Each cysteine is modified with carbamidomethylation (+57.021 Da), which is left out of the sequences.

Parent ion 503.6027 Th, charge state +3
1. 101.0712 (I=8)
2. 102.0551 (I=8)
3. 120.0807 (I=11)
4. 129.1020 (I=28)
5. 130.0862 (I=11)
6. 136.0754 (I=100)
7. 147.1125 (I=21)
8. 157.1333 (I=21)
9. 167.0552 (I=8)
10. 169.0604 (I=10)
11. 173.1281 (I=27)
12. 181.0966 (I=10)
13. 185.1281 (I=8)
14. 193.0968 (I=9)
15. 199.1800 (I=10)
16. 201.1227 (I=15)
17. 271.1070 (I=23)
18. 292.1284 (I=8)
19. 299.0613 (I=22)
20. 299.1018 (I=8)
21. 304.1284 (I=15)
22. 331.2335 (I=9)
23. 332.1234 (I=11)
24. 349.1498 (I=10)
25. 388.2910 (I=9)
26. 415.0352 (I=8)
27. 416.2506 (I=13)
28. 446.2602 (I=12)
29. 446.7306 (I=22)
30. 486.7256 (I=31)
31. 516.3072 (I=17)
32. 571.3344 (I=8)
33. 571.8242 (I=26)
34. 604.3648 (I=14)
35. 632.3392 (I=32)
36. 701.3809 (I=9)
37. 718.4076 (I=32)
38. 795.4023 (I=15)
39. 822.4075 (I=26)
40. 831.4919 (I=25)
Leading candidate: EGYQSLLNTDLKK 99%
Mods: none; Theoretical neutral mass: 1507.7882 Da; Mass error: -1.3 ppm; Backbone bonds with an ion: 6 of 12; Protein's organism: Marchantia polymorpha; Neutral mass: 1507.786 Da; Residues whose order the peaks leave open: E1-Q4, S5-L6, T9-D10, L11-K12
Assignments:
- imm(Q), 101.0712
- a1, 102.0551
- y1-18, 129.1020
- y1-17, 130.0862
- imm(Y), 136.0754
- y1, 147.1125
- b2-18, 169.0604
- internal SL-28, 173.1281
- internal SL, 201.1227
- internal YQ, 292.1284
- b3-18, 332.1234
- internal GYQ, 349.1498
- y3, 388.2910
- y7^2, 416.2506
- y9^2, 516.3072
- y10-18^2, 571.3344
- y10-17^2, 571.8242
- y5, 604.3648
- y6-17, 701.3809
- y6, 718.4076
- y7, 831.4919
Another precursor seems to contribute: NPYWDLAK [z=2] - y3 331.2335, y4 446.2602, y5 632.3392, y6 795.4023

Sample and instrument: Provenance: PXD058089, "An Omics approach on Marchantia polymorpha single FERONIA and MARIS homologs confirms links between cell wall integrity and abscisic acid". organism=Marchantia polymorpha. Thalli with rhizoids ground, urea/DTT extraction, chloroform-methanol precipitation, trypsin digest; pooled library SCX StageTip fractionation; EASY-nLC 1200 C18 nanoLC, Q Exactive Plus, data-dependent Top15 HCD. Proteins were subjected to digestion with trypsin. Which instrument and fragmentation? Q Exactive Plus and HCD.